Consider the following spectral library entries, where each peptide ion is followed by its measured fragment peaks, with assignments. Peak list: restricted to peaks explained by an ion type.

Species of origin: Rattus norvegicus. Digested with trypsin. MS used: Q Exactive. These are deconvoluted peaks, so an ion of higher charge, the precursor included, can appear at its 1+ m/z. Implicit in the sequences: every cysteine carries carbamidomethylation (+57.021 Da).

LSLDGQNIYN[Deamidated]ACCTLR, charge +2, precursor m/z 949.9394
173.128	15% a2
175.119	17% y1
183.112	9% b2-18
201.123	16% b2
229.116	8% int. LD
288.202	18% y2
296.197	6% b3-18
300.130	6% int. GQN
316.149	9% int. SLD
373.173	7% int. SLDG
429.229	7% b4
549.282	11% y4
709.309	14% y5
780.346	66% y6
895.375	37% y7
1058.437	100% y8
1171.519	37% y9
1470.643	25% y12
Probability correct: 99%